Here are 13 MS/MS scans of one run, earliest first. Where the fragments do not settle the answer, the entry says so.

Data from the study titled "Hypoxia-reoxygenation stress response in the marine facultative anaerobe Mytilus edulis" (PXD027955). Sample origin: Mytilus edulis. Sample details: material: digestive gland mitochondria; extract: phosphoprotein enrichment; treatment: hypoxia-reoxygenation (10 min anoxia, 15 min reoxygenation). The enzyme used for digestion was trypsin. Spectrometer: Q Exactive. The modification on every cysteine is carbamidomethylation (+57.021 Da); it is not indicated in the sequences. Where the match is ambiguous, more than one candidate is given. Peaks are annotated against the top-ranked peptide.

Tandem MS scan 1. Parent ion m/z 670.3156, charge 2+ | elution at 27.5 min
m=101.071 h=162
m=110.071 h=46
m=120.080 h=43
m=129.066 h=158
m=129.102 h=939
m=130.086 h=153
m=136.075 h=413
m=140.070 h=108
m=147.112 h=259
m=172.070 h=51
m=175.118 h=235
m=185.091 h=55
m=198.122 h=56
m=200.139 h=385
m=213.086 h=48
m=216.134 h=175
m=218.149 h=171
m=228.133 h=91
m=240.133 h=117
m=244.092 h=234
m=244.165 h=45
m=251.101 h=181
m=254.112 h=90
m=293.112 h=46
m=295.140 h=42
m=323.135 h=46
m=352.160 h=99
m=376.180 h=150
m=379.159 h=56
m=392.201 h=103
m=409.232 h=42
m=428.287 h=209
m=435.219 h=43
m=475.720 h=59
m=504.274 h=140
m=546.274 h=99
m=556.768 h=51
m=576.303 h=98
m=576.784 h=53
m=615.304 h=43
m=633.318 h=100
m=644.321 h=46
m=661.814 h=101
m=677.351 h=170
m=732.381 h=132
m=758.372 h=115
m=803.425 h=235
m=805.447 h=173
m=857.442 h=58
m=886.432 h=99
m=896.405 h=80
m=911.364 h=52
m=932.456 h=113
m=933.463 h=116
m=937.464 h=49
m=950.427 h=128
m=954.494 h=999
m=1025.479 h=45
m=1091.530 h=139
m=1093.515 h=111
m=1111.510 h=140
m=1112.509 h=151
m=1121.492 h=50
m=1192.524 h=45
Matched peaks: 101.071 -> a2, 129.066 -> b2, 129.102 -> y1-H2O, 130.086 -> y1-NH3, 136.075 -> immonium Y, 147.112 -> y1, 244.092 -> b3, 376.180 -> y3, 504.274 -> y4, 615.304 -> y5-H2O, 633.318 -> y5, 732.381 -> y6, 803.425 -> y7, 932.456 -> y8, 933.463 -> y8 iso1, 1192.524 -> b11
Match: GADYEAVEKNDK isolated at M+1, 0.99
Calculated mass: 1337.6099 Da; Protein's organism: Mytilus edulis; Order not shown by the fragments: G1-A2, N10-D11

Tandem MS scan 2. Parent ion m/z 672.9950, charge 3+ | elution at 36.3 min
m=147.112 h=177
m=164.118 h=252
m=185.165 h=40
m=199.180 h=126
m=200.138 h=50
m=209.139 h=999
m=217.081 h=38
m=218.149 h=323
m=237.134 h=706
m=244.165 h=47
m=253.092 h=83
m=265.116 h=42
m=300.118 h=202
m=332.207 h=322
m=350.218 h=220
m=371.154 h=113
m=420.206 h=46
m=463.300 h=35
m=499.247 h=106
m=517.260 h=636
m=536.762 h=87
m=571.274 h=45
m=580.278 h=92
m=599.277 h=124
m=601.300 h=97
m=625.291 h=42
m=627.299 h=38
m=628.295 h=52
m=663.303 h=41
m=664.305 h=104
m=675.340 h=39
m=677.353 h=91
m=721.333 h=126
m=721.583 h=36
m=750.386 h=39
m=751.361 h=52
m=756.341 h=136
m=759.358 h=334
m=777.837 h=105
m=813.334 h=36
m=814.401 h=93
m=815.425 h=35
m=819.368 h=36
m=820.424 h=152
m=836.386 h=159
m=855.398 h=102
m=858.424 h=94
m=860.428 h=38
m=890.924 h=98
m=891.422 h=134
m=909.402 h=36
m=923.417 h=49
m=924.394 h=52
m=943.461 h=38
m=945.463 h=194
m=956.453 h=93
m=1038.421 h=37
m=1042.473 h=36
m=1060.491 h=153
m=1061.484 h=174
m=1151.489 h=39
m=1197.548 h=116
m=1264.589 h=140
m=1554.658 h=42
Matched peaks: 147.112 -> y1, 200.138 -> y2-H2O, 209.139 -> a2, 218.149 -> y2, 237.134 -> b2, 253.092 -> internal HD, 300.118 -> internal PSD, 332.207 -> b3-H2O, 350.218 -> b3, 371.154 -> internal PSDA, 420.206 -> y4, 463.300 -> b4, 499.247 -> y5-H2O, 517.260 -> y5, 536.762 -> b10(2+), 571.274 -> b11-H2O(2+), 580.278 -> b11(2+), 599.277 -> y12(2+), 627.299 -> y6-H2O, 628.295 -> y6-NH3, 663.303 -> y14(2+), 675.340 -> b6-NH3, 759.358 -> y8, 777.837 -> y16(2+), 820.424 -> b8, 858.424 -> y9, 890.924 -> y18(2+), 891.422 -> b18-H2O(2+), 945.463 -> y10, 1042.473 -> y11-H2O, 1060.491 -> y11, 1197.548 -> y12, 1554.658 -> y16
Match: HVIINN(+0.98)GAHDSVGGQPSDAK, 0.90; or HVIIN(+0.98)NGAHDSVGGQPSDAK, 0.10
Calculated mass: 2015.9661 Da; Order not shown by the fragments: H1-V2, N5-N6, G7-A8, G13-Q15, S17-D18

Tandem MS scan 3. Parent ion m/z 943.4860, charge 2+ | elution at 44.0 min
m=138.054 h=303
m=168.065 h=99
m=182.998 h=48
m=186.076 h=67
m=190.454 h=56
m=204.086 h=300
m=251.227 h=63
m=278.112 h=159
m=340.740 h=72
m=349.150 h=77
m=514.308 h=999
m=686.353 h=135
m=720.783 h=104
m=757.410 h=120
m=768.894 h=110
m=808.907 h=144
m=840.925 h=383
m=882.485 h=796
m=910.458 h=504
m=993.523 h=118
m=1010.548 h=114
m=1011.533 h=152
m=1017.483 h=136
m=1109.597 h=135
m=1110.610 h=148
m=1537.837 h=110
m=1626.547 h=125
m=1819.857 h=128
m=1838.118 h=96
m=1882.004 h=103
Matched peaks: 278.112 -> b2, 349.150 -> b3, 514.308 -> y4, 686.353 -> y6, 882.485 -> y8, 993.523 -> y9-NH3, 1010.548 -> y9, 1109.597 -> y10, 1110.610 -> y10 iso1
Match: YNAPTTQVQPVGDPNKR isolated at M+1, 0.90
Calculated mass: 1883.9490 Da; Protein's organism: Mytilus edulis; Order not shown by the fragments: Y1-N2, P4-Q7, P10-V11, G12-D13, P14-R17

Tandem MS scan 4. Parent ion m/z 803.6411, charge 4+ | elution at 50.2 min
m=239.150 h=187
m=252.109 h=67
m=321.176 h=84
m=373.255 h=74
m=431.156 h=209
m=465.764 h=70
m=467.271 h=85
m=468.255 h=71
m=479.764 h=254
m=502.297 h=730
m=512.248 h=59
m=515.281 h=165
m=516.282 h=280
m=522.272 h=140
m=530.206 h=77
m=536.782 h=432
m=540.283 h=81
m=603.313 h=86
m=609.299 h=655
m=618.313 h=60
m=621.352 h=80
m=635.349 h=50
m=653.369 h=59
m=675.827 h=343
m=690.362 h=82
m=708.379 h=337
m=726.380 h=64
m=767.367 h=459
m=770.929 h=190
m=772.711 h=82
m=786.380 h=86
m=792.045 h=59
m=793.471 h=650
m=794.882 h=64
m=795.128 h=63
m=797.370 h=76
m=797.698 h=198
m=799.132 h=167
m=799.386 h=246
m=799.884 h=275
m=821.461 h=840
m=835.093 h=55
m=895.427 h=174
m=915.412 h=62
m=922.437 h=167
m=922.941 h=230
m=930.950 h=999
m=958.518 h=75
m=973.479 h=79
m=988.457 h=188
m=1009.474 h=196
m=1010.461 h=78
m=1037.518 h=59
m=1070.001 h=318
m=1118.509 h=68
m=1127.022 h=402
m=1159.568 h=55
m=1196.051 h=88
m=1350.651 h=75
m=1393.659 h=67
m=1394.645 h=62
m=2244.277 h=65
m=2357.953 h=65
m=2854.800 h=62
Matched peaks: 239.150 -> b2-NH3, 252.109 -> internal HN, 467.271 -> b4, 468.255 -> internal DPVR, 479.764 -> b9(2+), 512.248 -> y4, 536.782 -> b10(2+), 609.299 -> y5, 618.313 -> b11(2+), 621.352 -> b6, 675.827 -> b12(2+), 690.362 -> b7-H2O, 708.379 -> b7, 767.367 -> y7, 772.711 -> b20(3+), 793.471 -> a8, 797.370 -> y20(3+), 797.698 -> y20(3+) iso1, 799.132 -> precursor-NH3(4+), 799.386 -> precursor-NH3(4+) iso1, 821.461 -> b8, 895.427 -> y8, 922.437 -> y16-NH3(2+), 922.941 -> y16-NH3(2+) iso1, 930.950 -> y16(2+), 958.518 -> b9, 973.479 -> b17(2+), 988.457 -> y17(2+), 1009.474 -> y9, 1037.518 -> b18(2+), 1070.001 -> y18(2+), 1118.509 -> y19-NH3(2+), 1127.022 -> y19(2+), 1350.651 -> b12, 1393.659 -> y12
Match: VRPNPGSIHNYDPVRDQQQNQGTPYSSR isolated at M+1, 0.99
Calculated mass: 3209.5351 Da; Protein's organism: Mytilus edulis; Order not shown by the fragments: V1-N4, P5-G6, P13-D16, G22-T23, Y25-R28

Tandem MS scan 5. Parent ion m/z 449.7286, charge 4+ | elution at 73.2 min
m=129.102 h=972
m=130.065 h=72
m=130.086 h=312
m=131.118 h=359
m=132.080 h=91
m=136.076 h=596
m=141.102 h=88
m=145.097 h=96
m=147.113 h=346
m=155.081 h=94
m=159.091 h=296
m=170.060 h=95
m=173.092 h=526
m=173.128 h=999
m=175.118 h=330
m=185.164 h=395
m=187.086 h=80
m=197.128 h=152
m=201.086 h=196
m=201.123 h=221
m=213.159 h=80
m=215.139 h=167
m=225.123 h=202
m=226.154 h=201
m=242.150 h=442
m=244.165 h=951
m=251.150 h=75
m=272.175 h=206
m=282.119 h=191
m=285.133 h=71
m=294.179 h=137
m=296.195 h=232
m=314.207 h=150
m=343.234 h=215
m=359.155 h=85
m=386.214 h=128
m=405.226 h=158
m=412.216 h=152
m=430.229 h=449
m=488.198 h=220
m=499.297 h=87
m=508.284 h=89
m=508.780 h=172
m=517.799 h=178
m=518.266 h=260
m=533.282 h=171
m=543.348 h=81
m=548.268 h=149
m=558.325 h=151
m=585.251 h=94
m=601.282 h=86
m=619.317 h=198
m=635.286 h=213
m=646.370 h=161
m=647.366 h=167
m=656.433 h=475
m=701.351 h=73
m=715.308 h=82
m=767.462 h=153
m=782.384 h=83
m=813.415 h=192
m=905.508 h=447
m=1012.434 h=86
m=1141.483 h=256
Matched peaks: 129.102 -> y1-H2O, 130.086 -> y1-NH3, 136.076 -> immonium Y, 147.113 -> y1, 173.092 -> a2, 201.086 -> b2, 294.179 -> y2, 488.198 -> internal KEDD, 518.266 -> y4, 619.317 -> y5, 635.286 -> y10(2+), 782.384 -> y6, 1012.434 -> y8, 1141.483 -> y9
Match: AELVIKEDDYTSHFK isolated at M+1, 0.99
Calculated mass: 1793.8836 Da; Order not shown by the fragments: A1-E2, L3-I5, S12-H13

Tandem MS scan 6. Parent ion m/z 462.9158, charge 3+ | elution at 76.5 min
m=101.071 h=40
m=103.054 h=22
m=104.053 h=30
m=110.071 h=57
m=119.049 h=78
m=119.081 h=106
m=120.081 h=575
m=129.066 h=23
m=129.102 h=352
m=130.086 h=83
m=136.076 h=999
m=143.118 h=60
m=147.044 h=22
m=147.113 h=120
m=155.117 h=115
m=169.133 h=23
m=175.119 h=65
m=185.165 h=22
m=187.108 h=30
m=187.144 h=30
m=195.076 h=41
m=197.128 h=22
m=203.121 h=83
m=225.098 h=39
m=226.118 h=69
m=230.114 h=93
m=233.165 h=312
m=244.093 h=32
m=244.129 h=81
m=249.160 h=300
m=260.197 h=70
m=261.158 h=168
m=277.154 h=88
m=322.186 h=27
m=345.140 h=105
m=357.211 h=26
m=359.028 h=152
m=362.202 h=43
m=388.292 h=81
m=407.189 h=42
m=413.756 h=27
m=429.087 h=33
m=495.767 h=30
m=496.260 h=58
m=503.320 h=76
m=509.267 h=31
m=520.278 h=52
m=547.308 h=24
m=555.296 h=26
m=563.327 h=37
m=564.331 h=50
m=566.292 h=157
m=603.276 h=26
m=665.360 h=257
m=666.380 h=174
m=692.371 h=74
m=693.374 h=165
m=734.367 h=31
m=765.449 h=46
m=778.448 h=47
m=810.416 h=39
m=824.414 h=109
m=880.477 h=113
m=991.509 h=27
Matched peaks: 101.071 -> immonium Q, 129.102 -> y1-H2O, 130.086 -> y1-NH3, 136.076 -> immonium Y, 147.113 -> y1, 249.160 -> a2, 260.197 -> y2, 277.154 -> b2, 345.140 -> internal TQD, 357.211 -> internal DKL, 388.292 -> y3, 407.189 -> internal YDK, 495.767 -> y8-H2O(2+), 496.260 -> y8-NH3(2+), 503.320 -> y4, 520.278 -> internal YDKL, 555.296 -> y9(2+), 603.276 -> b5-H2O, 666.380 -> y5, 765.449 -> y6, 880.477 -> y7, 991.509 -> y8-NH3
Match: YLTQDVYDKLK isolated at M+1, 0.99
Calculated mass: 1384.7238 Da; Protein's organism: Mytilus edulis; Order not shown by the fragments: Y1-L2, T3-Q4

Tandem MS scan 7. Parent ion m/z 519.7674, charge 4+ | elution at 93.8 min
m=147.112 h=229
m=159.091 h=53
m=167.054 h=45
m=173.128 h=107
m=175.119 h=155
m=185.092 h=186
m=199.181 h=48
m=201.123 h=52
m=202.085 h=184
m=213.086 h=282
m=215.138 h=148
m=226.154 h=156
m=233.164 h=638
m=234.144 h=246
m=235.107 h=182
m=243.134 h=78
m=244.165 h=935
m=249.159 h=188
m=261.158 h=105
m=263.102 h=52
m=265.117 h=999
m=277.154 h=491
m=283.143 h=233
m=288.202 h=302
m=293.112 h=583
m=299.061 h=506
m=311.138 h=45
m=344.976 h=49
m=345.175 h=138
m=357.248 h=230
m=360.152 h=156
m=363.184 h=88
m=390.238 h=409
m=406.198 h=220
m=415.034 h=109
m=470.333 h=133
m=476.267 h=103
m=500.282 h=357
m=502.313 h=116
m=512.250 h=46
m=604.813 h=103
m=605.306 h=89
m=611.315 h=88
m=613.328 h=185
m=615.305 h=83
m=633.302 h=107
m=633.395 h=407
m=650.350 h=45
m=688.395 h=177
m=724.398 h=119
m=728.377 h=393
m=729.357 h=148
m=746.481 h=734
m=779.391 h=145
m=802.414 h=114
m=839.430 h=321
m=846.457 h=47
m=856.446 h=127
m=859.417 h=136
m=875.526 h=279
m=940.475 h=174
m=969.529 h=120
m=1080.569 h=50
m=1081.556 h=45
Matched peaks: 147.112 -> y1, 233.164 -> a2, 234.144 -> y2, 261.158 -> b2, 345.175 -> y3-H2O, 360.152 -> internal FPD, 363.184 -> y3, 476.267 -> y4, 604.813 -> y10-NH3(2+), 613.328 -> y5, 728.377 -> y12(2+), 839.430 -> y7-NH3, 856.446 -> y7, 859.417 -> y14(2+), 969.529 -> y8, 1080.569 -> y9-NH3
Match: IFPDFTEQQLKDHLESK isolated at M+1, 0.99
Calculated mass: 2074.0371 Da; Order not shown by the fragments: I1-F2, D4-F5, T6-Q9, K11-D12

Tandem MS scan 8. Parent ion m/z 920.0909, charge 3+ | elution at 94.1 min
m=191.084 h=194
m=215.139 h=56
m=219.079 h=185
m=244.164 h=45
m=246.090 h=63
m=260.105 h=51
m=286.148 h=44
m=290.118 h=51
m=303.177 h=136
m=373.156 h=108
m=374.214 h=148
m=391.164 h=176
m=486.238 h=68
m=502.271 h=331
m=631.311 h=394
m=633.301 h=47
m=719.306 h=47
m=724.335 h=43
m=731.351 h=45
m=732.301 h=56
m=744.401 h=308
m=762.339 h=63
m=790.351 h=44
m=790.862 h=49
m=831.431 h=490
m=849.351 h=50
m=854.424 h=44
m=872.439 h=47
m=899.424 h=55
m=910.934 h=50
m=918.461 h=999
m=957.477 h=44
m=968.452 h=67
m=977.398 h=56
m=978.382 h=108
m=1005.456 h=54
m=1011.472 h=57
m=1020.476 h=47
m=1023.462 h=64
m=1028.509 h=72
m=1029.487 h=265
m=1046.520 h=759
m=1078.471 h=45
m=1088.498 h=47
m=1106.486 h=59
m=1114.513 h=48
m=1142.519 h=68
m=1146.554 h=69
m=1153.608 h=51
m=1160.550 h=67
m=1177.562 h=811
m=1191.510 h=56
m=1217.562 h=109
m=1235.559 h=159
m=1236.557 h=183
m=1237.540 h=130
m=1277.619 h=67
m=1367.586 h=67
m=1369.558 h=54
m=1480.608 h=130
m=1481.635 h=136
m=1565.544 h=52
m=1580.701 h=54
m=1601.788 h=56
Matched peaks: 191.084 -> a2, 215.139 -> internal TL, 219.079 -> b2, 246.090 -> internal MN, 260.105 -> internal MQ, 286.148 -> y2-NH3, 290.118 -> b3, 303.177 -> y2, 373.156 -> b4-H2O, 374.214 -> y3, 391.164 -> b4, 486.238 -> b5-H2O, 502.271 -> y4, 631.311 -> y5, 732.301 -> b13-NH3(2+), 744.401 -> y6, 762.339 -> b7, 790.351 -> b14(2+), 831.431 -> y7, 918.461 -> y8, 1028.509 -> y9-H2O, 1029.487 -> y9-NH3, 1046.520 -> y9, 1088.498 -> b10-H2O, 1177.562 -> y10, 1235.559 -> b11, 1236.557 -> b11 iso1, 1480.608 -> b13
Match: SMATLEEKESEMNVMQSSLEQAQR isolated at M+2, 0.99
Calculated mass: 2755.2463 Da; Protein's organism: Mytilus edulis; Order not shown by the fragments: S1-M2, L5-E7, K8-E11, M12-N13, Q23-R24

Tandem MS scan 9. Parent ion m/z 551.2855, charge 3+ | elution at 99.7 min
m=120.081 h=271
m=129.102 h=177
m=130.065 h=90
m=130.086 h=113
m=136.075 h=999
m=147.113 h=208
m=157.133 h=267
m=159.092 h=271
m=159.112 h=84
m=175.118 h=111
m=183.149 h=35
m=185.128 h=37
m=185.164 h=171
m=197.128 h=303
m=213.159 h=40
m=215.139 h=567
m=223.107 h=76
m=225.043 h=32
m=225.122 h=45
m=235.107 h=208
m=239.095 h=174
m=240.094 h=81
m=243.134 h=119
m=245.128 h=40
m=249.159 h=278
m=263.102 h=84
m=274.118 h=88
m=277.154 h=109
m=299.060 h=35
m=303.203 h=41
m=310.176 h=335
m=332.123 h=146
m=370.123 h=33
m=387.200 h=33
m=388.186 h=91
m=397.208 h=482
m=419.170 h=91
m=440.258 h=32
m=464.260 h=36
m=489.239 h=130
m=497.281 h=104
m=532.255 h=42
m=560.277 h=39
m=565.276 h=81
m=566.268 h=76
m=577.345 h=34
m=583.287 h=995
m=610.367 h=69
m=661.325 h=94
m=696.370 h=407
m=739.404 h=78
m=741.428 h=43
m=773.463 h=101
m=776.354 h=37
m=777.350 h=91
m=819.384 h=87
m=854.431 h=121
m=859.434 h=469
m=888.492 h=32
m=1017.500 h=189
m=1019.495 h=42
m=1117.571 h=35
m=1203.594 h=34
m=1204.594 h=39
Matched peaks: 120.081 -> immonium F, 129.102 -> y1-H2O, 130.086 -> y1-NH3, 136.075 -> immonium Y, 147.113 -> y1, 157.133 -> a2, 185.128 -> b2, 303.203 -> y3, 440.258 -> y4, 497.281 -> y5, 610.367 -> y6, 739.404 -> y7, 854.431 -> y8, 1017.500 -> y9, 1203.594 -> y11, 1204.594 -> y11 iso1
Match: AIDFSVYDEIGHGVK isolated at M+2, 0.90
Calculated mass: 1648.8097 Da; Protein's organism: Mytilus edulis; Order not shown by the fragments: A1-I2, D3-F4, S5-V6, G13-V14

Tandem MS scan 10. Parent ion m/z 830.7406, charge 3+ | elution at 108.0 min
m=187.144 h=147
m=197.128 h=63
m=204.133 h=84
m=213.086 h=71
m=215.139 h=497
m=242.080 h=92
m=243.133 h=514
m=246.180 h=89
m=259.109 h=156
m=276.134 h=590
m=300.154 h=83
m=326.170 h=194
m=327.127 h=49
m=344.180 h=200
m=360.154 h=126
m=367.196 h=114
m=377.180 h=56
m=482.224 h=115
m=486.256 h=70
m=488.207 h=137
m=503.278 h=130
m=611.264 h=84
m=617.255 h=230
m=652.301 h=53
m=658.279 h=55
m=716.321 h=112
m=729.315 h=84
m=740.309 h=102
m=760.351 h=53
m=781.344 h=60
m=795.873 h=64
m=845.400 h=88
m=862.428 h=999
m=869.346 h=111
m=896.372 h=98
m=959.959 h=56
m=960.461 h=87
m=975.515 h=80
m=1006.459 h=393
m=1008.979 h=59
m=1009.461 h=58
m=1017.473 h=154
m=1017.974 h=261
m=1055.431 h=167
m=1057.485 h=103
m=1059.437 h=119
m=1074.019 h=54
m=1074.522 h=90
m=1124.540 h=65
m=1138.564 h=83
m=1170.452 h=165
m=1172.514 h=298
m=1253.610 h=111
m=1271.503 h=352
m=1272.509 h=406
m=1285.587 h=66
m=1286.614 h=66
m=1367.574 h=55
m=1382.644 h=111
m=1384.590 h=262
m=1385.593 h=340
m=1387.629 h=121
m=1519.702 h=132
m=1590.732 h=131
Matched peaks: 215.139 -> a2, 243.133 -> b2, 246.180 -> y2, 326.170 -> b3-H2O, 344.180 -> b3, 360.154 -> internal PFD, 486.256 -> y4-NH3, 503.278 -> y4, 617.255 -> internal PFDQE, 716.321 -> internal PFDQEV, 760.351 -> y12(2+), 795.873 -> y13(2+), 845.400 -> y14(2+), 862.428 -> y7, 959.959 -> y17(2+), 960.461 -> y17(2+) iso1, 975.515 -> y8, 1017.473 -> y18(2+), 1017.974 -> y18(2+) iso1, 1074.019 -> y19(2+), 1074.522 -> y19(2+) iso1, 1124.540 -> y20(2+), 1138.564 -> y9, 1253.610 -> y10, 1382.644 -> y11, 1519.702 -> y12, 1590.732 -> y13
Match: IETLN(+0.98)GTAVAHEDYIPFDQEVK, 0.95
Calculated mass: 2489.1962 Da; Protein's organism: Mytilus edulis; Order not shown by the fragments: I1-E2, G6-A8, P16-D18, Q19-E20, V21-K22

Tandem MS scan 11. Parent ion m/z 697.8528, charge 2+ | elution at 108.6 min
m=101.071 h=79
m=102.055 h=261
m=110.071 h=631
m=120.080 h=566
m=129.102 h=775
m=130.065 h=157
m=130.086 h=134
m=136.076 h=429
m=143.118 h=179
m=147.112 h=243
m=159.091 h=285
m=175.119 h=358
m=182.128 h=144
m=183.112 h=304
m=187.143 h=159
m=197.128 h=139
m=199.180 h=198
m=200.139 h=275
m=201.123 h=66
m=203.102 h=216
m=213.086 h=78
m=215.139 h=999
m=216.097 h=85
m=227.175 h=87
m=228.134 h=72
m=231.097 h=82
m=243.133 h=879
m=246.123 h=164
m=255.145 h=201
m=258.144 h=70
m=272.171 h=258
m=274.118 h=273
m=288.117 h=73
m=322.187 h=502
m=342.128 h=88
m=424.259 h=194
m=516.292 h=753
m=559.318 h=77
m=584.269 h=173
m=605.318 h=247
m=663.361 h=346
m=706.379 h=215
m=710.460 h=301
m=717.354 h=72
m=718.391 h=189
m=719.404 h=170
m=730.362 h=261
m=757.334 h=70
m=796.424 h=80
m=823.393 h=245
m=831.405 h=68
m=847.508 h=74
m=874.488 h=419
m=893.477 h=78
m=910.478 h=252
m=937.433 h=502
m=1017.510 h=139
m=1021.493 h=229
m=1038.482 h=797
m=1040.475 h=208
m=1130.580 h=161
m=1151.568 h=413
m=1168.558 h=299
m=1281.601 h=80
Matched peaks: 102.055 -> immonium E, 120.080 -> immonium F, 175.119 -> y1, 215.139 -> a2, 243.133 -> b2, 255.145 -> y2-NH3, 272.171 -> y2, 516.292 -> y4, 663.361 -> y5, 823.393 -> y6, 937.433 -> y7, 1038.482 -> y8, 1151.568 -> y9
Match: LEITNCFPFPR isolated at M+1, 0.99
Calculated mass: 1392.6860 Da; Protein's organism: Mytilus edulis; Order not shown by the fragments: L1-E2, P8-F9

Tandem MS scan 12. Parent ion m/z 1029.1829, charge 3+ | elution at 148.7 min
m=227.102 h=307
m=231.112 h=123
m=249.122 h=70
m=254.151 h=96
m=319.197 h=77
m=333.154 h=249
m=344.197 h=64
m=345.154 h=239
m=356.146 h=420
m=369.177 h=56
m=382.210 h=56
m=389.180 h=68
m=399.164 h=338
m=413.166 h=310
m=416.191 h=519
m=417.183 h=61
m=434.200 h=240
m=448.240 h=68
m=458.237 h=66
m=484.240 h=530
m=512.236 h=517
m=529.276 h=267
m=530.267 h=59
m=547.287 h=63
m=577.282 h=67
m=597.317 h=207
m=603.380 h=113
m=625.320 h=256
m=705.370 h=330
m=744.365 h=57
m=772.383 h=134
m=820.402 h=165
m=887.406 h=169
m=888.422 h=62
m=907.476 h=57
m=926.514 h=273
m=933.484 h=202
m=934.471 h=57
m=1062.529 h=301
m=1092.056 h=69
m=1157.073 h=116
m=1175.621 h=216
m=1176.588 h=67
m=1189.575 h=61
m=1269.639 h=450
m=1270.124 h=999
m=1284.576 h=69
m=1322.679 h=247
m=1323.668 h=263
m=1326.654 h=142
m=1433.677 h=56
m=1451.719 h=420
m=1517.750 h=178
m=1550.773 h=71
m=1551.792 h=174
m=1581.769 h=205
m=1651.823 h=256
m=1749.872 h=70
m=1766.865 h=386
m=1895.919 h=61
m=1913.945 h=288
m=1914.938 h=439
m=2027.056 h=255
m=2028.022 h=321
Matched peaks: 227.102 -> internal PE, 231.112 -> internal FT-H2O, 249.122 -> internal FT, 319.197 -> y3, 333.154 -> b3, 356.146 -> internal PEE, 413.166 -> internal PEEG, 416.191 -> b4-H2O, 417.183 -> b4-NH3, 434.200 -> b4, 448.240 -> y4, 458.237 -> y8-H2O(2+), 512.236 -> internal PEEGV, 529.276 -> b5-H2O, 530.267 -> b5-NH3, 547.287 -> b5, 577.282 -> y5, 625.320 -> internal PEEGVL, 705.370 -> y6, 820.402 -> y7, 933.484 -> y8, 1062.529 -> y9, 1092.056 -> y19(2+), 1175.621 -> y10, 1269.639 -> y22(2+), 1322.679 -> y11, 1433.677 -> b13, 1451.719 -> y12, 1550.773 -> y13, 1651.823 -> y14, 1766.865 -> y15, 1895.919 -> y16-H2O, 1913.945 -> y16, 1914.938 -> y16 iso1
Match: ANFTLPEEGVLFDTVEFIELDKEEATK isolated at M+1, 0.99
Calculated mass: 3083.5227 Da; Protein's organism: Mytilus edulis; Order not shown by the fragments: A1-F3, P6-E8, G9-L11, A25-K27

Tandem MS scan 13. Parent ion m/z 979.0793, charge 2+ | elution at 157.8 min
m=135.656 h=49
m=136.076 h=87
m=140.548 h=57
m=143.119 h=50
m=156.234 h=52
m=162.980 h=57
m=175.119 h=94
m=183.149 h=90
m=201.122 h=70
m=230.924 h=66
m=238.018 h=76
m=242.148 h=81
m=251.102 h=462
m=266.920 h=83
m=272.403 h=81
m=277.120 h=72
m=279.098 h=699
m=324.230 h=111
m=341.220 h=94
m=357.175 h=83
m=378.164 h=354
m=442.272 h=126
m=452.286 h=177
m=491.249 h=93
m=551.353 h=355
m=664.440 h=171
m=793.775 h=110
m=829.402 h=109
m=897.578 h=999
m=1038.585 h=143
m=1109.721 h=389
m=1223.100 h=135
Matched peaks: 136.076 -> immonium Y, 201.122 -> internal LS, 242.148 -> internal LQ, 251.102 -> a2, 279.098 -> b2, 324.230 -> internal PLL, 341.220 -> internal LQV, 357.175 -> internal LGEG, 378.164 -> b3, 452.286 -> internal PLLQ, 491.249 -> b4, 551.353 -> internal PLLQV, 664.440 -> internal PLLQVL, 829.402 -> b8-H2O, 897.578 -> y8, 1109.721 -> y10
Match: DYVLGEGILVPLLQVLSK isolated at M+1, 0.80